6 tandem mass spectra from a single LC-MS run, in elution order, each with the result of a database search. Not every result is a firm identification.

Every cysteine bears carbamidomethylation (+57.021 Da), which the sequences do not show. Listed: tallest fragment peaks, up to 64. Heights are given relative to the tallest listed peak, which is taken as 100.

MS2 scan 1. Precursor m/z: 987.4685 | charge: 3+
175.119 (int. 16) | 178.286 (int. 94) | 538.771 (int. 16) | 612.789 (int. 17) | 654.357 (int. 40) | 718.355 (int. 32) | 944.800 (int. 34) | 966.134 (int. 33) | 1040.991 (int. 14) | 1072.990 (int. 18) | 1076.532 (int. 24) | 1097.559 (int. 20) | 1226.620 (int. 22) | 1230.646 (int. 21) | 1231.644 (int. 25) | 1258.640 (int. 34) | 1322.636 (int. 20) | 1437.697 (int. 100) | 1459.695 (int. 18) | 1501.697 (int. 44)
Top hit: MRHYEIVFM(+15.99)VHPDQSEQVPGM(+15.99)IER 55%; alternatively another sequence or form 45%
Annotated peaks:
175.119 (int. 16) = y1 | 178.286 (int. 94) = unknown | 538.771 (int. 16) = b8^2 | 612.789 (int. 17) = unknown | 654.357 (int. 40) = y6-64 | 718.355 (int. 32) = y6 | 944.800 (int. 34) = unknown | 966.134 (int. 33) = parent-64^3 | 1040.991 (int. 14) = unknown | 1072.990 (int. 18) = unknown | 1076.532 (int. 24) = b8 | 1097.559 (int. 20) = y10-64 | 1226.620 (int. 22) = unknown | 1230.646 (int. 21) = unknown | 1231.644 (int. 25) = unknown | 1258.640 (int. 34) = b10-64 | 1322.636 (int. 20) = b10 | 1437.697 (int. 100) = y13-64 | 1459.695 (int. 18) = b11 | 1501.697 (int. 44) = y13

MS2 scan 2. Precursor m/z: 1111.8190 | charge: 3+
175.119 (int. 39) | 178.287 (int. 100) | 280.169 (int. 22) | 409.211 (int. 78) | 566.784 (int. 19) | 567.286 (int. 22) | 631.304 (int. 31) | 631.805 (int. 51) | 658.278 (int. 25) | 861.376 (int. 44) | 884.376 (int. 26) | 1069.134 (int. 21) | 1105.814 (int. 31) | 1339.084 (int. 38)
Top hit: ERNEEPEIEEEIDESEDETVDEERVER 90%
Mods: none
Theoretical neutral mass: 3332.4288 Da
Bonds covered: 8 of 26
Annotated peaks:
175.119 (int. 39) = y1 | 178.287 (int. 100) = unknown | 280.169 (int. 22) = y4^2 | 409.211 (int. 78) = y6^2 | 566.784 (int. 19) = y9^2 | 567.286 (int. 22) = y9^2 13C | 631.304 (int. 31) = y10^2 | 631.805 (int. 51) = unknown | 658.278 (int. 25) = b5 | 861.376 (int. 44) = y14^2 | 884.376 (int. 26) = b7 | 1069.134 (int. 21) = unknown | 1105.814 (int. 31) = parent-18^3 | 1339.084 (int. 38) = unknown

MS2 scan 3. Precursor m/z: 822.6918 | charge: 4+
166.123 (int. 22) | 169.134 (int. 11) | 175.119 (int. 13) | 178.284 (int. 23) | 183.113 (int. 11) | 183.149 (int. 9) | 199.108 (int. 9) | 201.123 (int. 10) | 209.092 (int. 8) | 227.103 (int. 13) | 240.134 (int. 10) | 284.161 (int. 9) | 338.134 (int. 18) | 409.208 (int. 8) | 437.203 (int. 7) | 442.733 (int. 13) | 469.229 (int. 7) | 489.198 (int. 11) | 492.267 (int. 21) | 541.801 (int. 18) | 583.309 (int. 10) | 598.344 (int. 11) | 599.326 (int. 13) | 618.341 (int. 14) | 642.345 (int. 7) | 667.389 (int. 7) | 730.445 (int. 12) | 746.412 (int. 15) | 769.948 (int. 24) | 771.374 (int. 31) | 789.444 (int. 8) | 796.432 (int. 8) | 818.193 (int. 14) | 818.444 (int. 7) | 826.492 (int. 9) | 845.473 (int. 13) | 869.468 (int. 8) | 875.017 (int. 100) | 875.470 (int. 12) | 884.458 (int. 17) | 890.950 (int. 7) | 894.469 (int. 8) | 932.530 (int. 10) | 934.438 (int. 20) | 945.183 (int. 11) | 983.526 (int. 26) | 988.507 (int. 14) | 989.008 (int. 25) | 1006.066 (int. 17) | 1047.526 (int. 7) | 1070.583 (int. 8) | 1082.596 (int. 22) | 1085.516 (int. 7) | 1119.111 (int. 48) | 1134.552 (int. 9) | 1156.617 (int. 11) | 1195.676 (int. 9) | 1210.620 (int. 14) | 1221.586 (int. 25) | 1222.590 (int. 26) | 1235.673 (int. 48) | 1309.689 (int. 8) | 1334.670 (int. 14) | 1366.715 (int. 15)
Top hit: ARGAQATDIVVLVVAADDGVMPQTIEAIQHAK 90%
Mods: none
Theoretical neutral mass: 3286.7344 Da
Bonds covered: 9 of 31
Annotated peaks:
166.123 (int. 22) = unknown | 169.134 (int. 11) = unknown | 175.119 (int. 13) = unknown | 178.284 (int. 23) = unknown | 183.113 (int. 11) = unknown | 183.149 (int. 9) = unknown | 199.108 (int. 9) = unknown | 201.123 (int. 10) = y2-17 | 209.092 (int. 8) = unknown | 227.103 (int. 13) = unknown | 240.134 (int. 10) = unknown | 284.161 (int. 9) = unknown | 338.134 (int. 18) = unknown | 409.208 (int. 8) = unknown | 437.203 (int. 7) = unknown | 442.733 (int. 13) = b9^2 | 469.229 (int. 7) = unknown | 489.198 (int. 11) = unknown | 492.267 (int. 21) = b10^2 | 541.801 (int. 18) = b11^2 | 583.309 (int. 10) = unknown | 598.344 (int. 11) = b12^2 | 599.326 (int. 13) = unknown | 618.341 (int. 14) = y11^2 | 642.345 (int. 7) = unknown | 667.389 (int. 7) = y6 | 730.445 (int. 12) = unknown | 746.412 (int. 15) = unknown | 769.948 (int. 24) = unknown | 771.374 (int. 31) = b8 | 789.444 (int. 8) = unknown | 796.432 (int. 8) = y7 | 818.193 (int. 14) = parent-18^4 | 818.444 (int. 7) = parent-18^4 13C | 826.492 (int. 9) = unknown | 845.473 (int. 13) = unknown | 869.468 (int. 8) = unknown | 875.017 (int. 100) = unknown | 875.470 (int. 12) = unknown | 884.458 (int. 17) = b9 | 890.950 (int. 7) = unknown | 894.469 (int. 8) = unknown | 932.530 (int. 10) = unknown | 934.438 (int. 20) = unknown | 945.183 (int. 11) = unknown | 983.526 (int. 26) = b10 | 988.507 (int. 14) = y19-18^2 | 989.008 (int. 25) = y19-18^2 13C | 1006.066 (int. 17) = unknown | 1047.526 (int. 7) = unknown | 1070.583 (int. 8) = unknown | 1082.596 (int. 22) = b11 | 1085.516 (int. 7) = unknown | 1119.111 (int. 48) = unknown | 1134.552 (int. 9) = unknown | 1156.617 (int. 11) = unknown | 1195.676 (int. 9) = b12 | 1210.620 (int. 14) = unknown | 1221.586 (int. 25) = unknown | 1222.590 (int. 26) = unknown | 1235.673 (int. 48) = y11 | 1309.689 (int. 8) = unknown | 1334.670 (int. 14) = unknown | 1366.715 (int. 15) = y12

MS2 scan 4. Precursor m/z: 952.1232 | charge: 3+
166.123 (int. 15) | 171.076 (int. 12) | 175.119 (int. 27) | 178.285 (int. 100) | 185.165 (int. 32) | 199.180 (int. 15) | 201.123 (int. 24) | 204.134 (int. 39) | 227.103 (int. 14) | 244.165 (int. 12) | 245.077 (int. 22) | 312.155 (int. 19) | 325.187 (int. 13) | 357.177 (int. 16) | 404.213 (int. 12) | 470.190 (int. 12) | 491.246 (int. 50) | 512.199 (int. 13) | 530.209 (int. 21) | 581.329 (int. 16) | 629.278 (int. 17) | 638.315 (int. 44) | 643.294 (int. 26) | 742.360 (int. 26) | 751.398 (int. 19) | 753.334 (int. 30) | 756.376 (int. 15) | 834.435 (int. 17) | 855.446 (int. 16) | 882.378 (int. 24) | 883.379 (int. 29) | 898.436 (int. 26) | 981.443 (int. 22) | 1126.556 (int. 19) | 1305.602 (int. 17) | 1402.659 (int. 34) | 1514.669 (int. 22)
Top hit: LVDGDELIGVDLTSGEDEVM(+15.99)LFSAEGK 90%
Mods: oxidation on M20
Theoretical neutral mass: 2853.3478 Da
Bonds covered: 11 of 26
Annotated peaks:
166.123 (int. 15) = unknown | 171.076 (int. 12) = unknown | 175.119 (int. 27) = unknown | 178.285 (int. 100) = unknown | 185.165 (int. 32) = a2 | 199.180 (int. 15) = unknown | 201.123 (int. 24) = unknown | 204.134 (int. 39) = y2 | 227.103 (int. 14) = unknown | 244.165 (int. 12) = unknown | 245.077 (int. 22) = unknown | 312.155 (int. 19) = unknown | 325.187 (int. 13) = unknown | 357.177 (int. 16) = unknown | 404.213 (int. 12) = y4 | 470.190 (int. 12) = unknown | 491.246 (int. 50) = y5 | 512.199 (int. 13) = unknown | 530.209 (int. 21) = unknown | 581.329 (int. 16) = unknown | 629.278 (int. 17) = b6 | 638.315 (int. 44) = y6 | 643.294 (int. 26) = unknown | 742.360 (int. 26) = b7 | 751.398 (int. 19) = y7 | 753.334 (int. 30) = unknown | 756.376 (int. 15) = unknown | 834.435 (int. 17) = y8-64 | 855.446 (int. 16) = b8 | 882.378 (int. 24) = unknown | 883.379 (int. 29) = unknown | 898.436 (int. 26) = y8 | 981.443 (int. 22) = unknown | 1126.556 (int. 19) = b11 | 1305.602 (int. 17) = unknown | 1402.659 (int. 34) = unknown | 1514.669 (int. 22) = y14

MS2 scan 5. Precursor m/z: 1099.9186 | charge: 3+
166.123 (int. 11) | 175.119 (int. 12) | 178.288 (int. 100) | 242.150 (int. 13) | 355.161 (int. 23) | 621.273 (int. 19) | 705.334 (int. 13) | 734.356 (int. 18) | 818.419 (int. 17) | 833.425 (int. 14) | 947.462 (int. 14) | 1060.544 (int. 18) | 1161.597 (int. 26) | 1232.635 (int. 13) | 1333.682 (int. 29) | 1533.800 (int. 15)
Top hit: LQAQASGVTLLTPEQVQSLTASLQVLTDEEK 90%
Mods: none
Theoretical neutral mass: 3296.7351 Da
Bonds covered: 8 of 30
Annotated peaks:
166.123 (int. 11) = unknown | 175.119 (int. 12) = unknown | 178.288 (int. 100) = unknown | 242.150 (int. 13) = b2 | 355.161 (int. 23) = PEQ internal | 621.273 (int. 19) = y5 | 705.334 (int. 13) = unknown | 734.356 (int. 18) = y6 | 818.419 (int. 17) = unknown | 833.425 (int. 14) = y7 | 947.462 (int. 14) = unknown | 1060.544 (int. 18) = unknown | 1161.597 (int. 26) = y10 | 1232.635 (int. 13) = y11 | 1333.682 (int. 29) = y12 | 1533.800 (int. 15) = y14

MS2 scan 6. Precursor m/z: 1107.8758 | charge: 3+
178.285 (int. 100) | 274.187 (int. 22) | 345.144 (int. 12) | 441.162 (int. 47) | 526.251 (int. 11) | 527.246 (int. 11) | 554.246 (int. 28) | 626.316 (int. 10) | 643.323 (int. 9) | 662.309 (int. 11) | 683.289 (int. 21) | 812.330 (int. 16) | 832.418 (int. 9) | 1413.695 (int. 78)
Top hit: (-17.03)-QVDDLEELDIGIQAMAAIPVGAAGEGIGESDVR 90%
Mods: cyclisation to pyroglutamate on the N-terminus
Theoretical neutral mass: 3320.6082 Da
Bonds covered: 8 of 32
Annotated peaks:
178.285 (int. 100) = unknown | 274.187 (int. 22) = y2 | 345.144 (int. 12) = unknown | 441.162 (int. 47) = b4 | 526.251 (int. 11) = a5 | 527.246 (int. 11) = unknown | 554.246 (int. 28) = b5 | 626.316 (int. 10) = unknown | 643.323 (int. 9) = unknown | 662.309 (int. 11) = y6 | 683.289 (int. 21) = b6 | 812.330 (int. 16) = b7 | 832.418 (int. 9) = y8 | 1413.695 (int. 78) = y15

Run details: Source species: Escherichia coli. The sample: run type: fraction series; strain: K12; material: affinity pull-down eluate from cell lysate; genotype: SPA-tagged nusG; treatment: anti-FLAG pull-down, bait NusG; extract: sulfo-SDA crosslinked tryptic peptides, peptide size exclusion fraction; fraction: SEC fraction 06. Enzymatic digestion was performed using trypsin. Mass spectrometer: Orbitrap Fusion Lumos.